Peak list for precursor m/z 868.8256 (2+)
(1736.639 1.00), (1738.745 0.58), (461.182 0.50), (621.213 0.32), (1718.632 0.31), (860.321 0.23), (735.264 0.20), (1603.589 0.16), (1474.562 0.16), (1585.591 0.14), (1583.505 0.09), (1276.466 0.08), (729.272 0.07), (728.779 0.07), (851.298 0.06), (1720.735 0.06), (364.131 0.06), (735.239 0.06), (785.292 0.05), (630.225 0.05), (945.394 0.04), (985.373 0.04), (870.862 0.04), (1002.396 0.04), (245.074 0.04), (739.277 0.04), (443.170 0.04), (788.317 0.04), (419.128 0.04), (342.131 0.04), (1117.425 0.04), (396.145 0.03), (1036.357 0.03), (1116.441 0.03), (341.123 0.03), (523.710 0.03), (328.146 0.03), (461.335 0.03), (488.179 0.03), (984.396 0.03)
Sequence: SGC(+57.02)NGDSGGPLNC(+57.02)PTED
Estimated probability: 99%
Monoisotopic mass: 1735.6414 Da
Precursor mass error: -2.7 ppm
Matched intensity: 66%
Cleavages seen: 9 of 16
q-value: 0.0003
Termini: one end was not made by the enzyme
Identified fragments: y3+ at 364.13 | y4+ at 461.18 | y5+ at 621.21 | y6+ at 735.26 | y8+ at 945.39 | b4+ at 419.13 | b8+ at 735.24 | b11+ at 1002.40 | b12+ at 1116.44 | b13+ at 1276.47 | b15+ at 1474.56 | b16+ at 1603.59 | y2-H2O+ at 245.07 | y4-H2O+ at 443.17 | b11-H2O+ at 984.40 | b11-NH3+ at 985.37 | b16-H2O+ at 1585.59 | prec-NH3++ at 860.32 | prec+ at 1736.64 | int(PTE) at 328.15 | int(C(+57.02)PTE) at 488.18

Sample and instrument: Proteins were subjected to digestion with trypsin.